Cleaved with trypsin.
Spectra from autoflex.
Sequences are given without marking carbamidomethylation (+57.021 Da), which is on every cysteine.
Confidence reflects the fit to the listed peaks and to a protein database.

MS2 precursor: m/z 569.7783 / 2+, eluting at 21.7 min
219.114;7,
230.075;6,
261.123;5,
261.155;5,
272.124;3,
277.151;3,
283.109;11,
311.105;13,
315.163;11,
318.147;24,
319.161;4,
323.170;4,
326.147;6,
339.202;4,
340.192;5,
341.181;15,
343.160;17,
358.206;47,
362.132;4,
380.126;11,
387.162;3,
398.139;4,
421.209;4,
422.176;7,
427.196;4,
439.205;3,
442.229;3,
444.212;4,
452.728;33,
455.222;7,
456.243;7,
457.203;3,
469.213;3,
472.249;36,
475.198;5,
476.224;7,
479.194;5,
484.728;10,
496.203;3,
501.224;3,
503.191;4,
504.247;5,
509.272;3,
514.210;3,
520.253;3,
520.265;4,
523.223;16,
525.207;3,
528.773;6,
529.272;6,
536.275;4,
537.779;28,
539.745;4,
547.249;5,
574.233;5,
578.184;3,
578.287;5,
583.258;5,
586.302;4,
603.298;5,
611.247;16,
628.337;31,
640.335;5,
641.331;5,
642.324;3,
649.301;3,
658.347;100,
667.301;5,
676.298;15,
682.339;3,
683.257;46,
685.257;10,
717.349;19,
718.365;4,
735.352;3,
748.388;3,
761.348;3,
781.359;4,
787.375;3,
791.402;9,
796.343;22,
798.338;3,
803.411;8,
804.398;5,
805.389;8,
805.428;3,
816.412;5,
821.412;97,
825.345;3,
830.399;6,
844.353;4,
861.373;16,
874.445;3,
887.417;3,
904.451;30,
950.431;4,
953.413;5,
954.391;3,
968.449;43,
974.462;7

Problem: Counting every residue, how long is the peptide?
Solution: 10 residues long.

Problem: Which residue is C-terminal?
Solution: K (lysine).

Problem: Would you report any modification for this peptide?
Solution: Yes. What should be reported: oxidation on M3.

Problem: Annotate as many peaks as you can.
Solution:
* 261.155 = y2
* 358.206 = y3
* 472.249 = y4
* 658.347 = y6
* 821.412 = y7
* 968.449 = y8
* 484.728 = y8^2
* 318.147 = b3
* 781.359 = b7
* 341.181 = y3-NH3
* 455.222 = y4-NH3
* 640.335 = y6-H2O
* 641.331 = y6-NH3
* 803.411 = y7-H2O
* 904.451 = y8-CH4SO
* 950.431 = y8-H2O
* 452.728 = y8-CH4SO^2
* 504.247 = b5-CH4SO
* 649.301 = b6-H2O
* 861.373 = b8-NH3
* 537.779 = precursor-CH4SO^2
* 283.109 = int M[+15.9949]Y-CO
* 311.105 = int M[+15.9949]Y
* 326.147 = int NPN
* 380.126 = int M[+15.9949]YS-H2O
* 398.139 = int M[+15.9949]YS

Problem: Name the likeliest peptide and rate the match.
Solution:
- GLM[+15.9949]YSVNPNK (prob. 99%)
Likely co-fragmented peptide: DGGLICTSCR (2+, m/z 569.75): b3 230.075, b4 343.160, b5 456.243, y5 683.257, y6 796.343